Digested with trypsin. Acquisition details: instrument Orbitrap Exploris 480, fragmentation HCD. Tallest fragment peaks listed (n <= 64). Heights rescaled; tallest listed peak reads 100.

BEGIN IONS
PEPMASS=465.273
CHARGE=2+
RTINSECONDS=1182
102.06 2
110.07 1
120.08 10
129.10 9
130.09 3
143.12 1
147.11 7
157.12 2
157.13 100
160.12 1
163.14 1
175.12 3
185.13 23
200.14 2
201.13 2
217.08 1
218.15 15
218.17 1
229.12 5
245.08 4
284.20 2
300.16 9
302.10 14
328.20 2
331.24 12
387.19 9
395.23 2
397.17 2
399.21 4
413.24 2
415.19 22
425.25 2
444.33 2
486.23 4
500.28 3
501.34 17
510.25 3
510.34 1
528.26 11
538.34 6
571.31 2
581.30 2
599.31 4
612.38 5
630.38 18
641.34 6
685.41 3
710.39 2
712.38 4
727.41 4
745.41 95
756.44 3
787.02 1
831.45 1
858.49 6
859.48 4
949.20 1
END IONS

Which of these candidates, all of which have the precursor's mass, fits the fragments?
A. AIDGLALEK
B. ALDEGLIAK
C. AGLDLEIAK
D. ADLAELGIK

Final answer: B, ALDEGLIAK.

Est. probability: 0.99
Annotation:
102.06,immonium E
129.10,y1-H2O
130.09,y1-NH3
147.11,y1
157.13,a2
185.13,b2
200.14,y2-H2O
201.13,y2-NH3
217.08,int. DE-CO
218.15,y2
229.12,int. LD
245.08,int. DE
284.20,int. GLI
300.16,b3
302.10,int. DEG
331.24,y3
413.24,int. EGLI
415.19,int. LDEG
444.33,y4
486.23,b5
501.34,y5
571.31,a6
581.30,b6-H2O
599.31,b6
612.38,y6-H2O
630.38,y6
727.41,y7-H2O
745.41,y7
858.49,y8
Looks chimeric with: KGAAPLFALESHR, 3+, precursor 466.26. Ions: y1 175.12, b4 328.20, y3 399.21, b5 425.25, b6 538.34, y5 641.34, y6 712.38, b8 756.44